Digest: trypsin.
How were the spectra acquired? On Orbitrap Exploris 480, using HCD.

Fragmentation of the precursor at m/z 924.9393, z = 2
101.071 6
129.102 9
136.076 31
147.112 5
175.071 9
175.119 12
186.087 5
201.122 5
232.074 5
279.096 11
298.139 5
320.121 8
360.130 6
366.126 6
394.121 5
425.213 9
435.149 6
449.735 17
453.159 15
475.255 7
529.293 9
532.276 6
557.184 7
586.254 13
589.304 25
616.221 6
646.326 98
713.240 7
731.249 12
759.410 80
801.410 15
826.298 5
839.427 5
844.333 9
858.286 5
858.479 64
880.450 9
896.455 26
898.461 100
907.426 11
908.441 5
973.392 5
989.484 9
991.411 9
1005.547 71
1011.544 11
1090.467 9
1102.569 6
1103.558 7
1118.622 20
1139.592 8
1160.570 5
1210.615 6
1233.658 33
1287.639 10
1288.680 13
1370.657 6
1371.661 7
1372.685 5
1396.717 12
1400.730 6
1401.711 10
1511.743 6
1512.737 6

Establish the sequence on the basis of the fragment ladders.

Precursor: m/z 924.9393; charge: 2+; neutral mass: 1847.864 Da.

y fragments, read from the C-terminus, starting with one water and one proton (19.018):
y1 175.119: +156.101 = R
y? 475.255: +300.136 = possibly H + Y, or N + W (order not shown)
y? 532.276: +57.021 = G
y? 589.304: +57.028 = G
y? 646.326: +57.022 = G
y? 759.410: +113.084 = L/I
y? 858.479: +99.069 = V
y? 1005.547: +147.068 = F
y? 1118.622: +113.075 = L/I
y? 1233.658: +115.036 = D
y? 1396.717: +163.059 = Y
y? 1511.743: +115.026 = D
Interval from the last y ion to the full peptide (MH+): 337.13 = a gap (residues unknown)

b ions in order from the N-terminus, measured from a proton (1.007):
b2 175.071: +174.064 = perhaps S + S
b4 453.159: +278.088 = possibly D + Y, or M + M(+15.99) (order not shown)
b5 616.221: +163.062 = Y
b6 731.249: +115.028 = D
b7 844.333: +113.084 = L/I
b8 991.411: +147.078 = F
b9 1090.467: +99.056 = V

b 175.071 plus y 1511.743 differs from the neutral mass plus two protons by 163.06 = Y

That gives {174.064}YDYDLFVLGGG{300.136}R; these steps do not settle the rest. Any L could be I.

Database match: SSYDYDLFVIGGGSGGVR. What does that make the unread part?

- SS: calculated 174.064, observed 174.064
- SGGV: calculated 300.143, observed 300.136
Its calculated mass is 1847.869 Da, and the precursor gives 1847.864.

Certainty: confident
Annotated peaks: 175.119 -> y1+ +R | 475.255 -> y5+ | 532.276 -> y6+ +G | 589.304 -> y7+ +G | 646.326 -> y8+ +G | 759.410 -> y9+ +I | 858.479 -> y10+ +V | 1005.547 -> y11+ +F | 1118.622 -> y12+ +L | 1233.658 -> y13+ +D | 1396.717 -> y14+ +Y | 1511.743 -> y15+ +D | 175.071 -> b2+ +SS | 453.159 -> b4+ +YD | 616.221 -> b5+ +Y | 731.249 -> b6+ +D | 844.333 -> b7+ +L | 991.411 -> b8+ +F | 1090.467 -> b9+ +V | 320.121 -> b3-H2O+ | 435.149 -> b4-H2O+ | 713.240 -> b6-H2O+ | 973.392 -> b8-H2O+ | 279.096 -> int YD | 366.126 -> int SYD | 394.121 -> int DYD | 557.184 -> int YDYD | 136.076 -> Imm-Y | 1512.737 -> y15+ M+1
Likely interfering peptide: KTGIEPEAYLGQIC[Carbamidomethyl]AQLPPSALEER, 3+, precursor 924.14. Ions: 529.293 -> b5+ | 801.410 -> y7+ | 898.461 -> y8+ | 989.484 -> b9+ | 1011.544 -> y9+ | 1102.569 -> b10+ | 1400.730 -> b13+